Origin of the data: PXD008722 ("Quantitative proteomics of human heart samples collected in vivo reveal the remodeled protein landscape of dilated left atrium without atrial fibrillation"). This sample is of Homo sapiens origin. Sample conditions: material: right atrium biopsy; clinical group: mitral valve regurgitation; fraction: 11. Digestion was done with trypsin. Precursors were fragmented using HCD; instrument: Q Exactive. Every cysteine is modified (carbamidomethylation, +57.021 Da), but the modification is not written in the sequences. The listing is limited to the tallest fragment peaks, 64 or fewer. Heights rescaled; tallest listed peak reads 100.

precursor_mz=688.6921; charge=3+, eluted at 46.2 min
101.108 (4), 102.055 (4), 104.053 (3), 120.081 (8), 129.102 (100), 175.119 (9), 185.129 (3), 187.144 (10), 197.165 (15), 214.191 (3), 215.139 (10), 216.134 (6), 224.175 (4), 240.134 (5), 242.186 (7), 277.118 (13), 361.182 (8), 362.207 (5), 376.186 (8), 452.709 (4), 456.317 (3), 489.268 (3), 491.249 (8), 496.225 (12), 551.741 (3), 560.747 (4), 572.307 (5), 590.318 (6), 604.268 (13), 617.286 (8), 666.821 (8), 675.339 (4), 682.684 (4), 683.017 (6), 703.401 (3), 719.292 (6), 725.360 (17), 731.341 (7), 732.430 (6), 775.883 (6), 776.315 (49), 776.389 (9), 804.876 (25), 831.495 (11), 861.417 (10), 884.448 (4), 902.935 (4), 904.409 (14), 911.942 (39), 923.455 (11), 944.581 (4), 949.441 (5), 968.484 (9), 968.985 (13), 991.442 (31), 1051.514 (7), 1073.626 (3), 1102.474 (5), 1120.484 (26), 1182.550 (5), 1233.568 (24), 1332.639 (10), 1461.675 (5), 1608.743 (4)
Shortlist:
#1 KITIFEVLESKGDNEGER (confidence 0.99)
Formula: C89H146N24O32 | Precursor error: +0.5 ppm | Bond coverage: 15 of 17 | Protein match: Bone morphogenetic protein 10 (BMP10, O95393) | Location: 164-181 | Taxon: Homo sapiens | Observed mass: 2063.054 Da | Residues whose order the peaks leave open: N14-E15, G16-E17
Fragment annotation: 101.11 is a1 | 102.06 is imm(E) | 120.08 is imm(F) | 175.12 is y1 | 187.14 is IT-CO internal | 214.19 is a2 | 215.14 is IT internal | 216.13 is SK internal | 224.18 is b2-H2O | 242.19 is b2 | 277.12 is FE internal | 361.18 is y3 | 362.21 is TIF internal | 376.19 is FEV internal | 452.71 is y8^2+ | 456.32 is b4 | 489.27 is IFEV internal | 491.25 is TIFE internal | 496.23 is y9^2+ | 551.74 is y10-H2O^2+ | 560.75 is y10^2+ | 604.27 is y5 | 617.29 is y11^2+ | 666.82 is y12^2+ | 682.68 is parent-H2O^3+ | 683.02 is parent-NH3^3+ | 719.29 is y6 | 731.34 is y13^2+ | 732.43 is b6 | 776.32 is y7 | 804.88 is y14^2+ | 831.50 is b7 | 861.42 is y15^2+ | 902.94 is y16-H2O^2+ | 904.41 is y8 | 911.94 is y16^2+ | 944.58 is b8 | 968.48 is y17^2+ | 968.99 is y17^2+ isotope | 991.44 is y9 | 1073.63 is b9 | 1102.47 is y10-H2O | 1120.48 is y10 | 1233.57 is y11 | 1332.64 is y12 | 1461.68 is y13 | 1608.74 is y14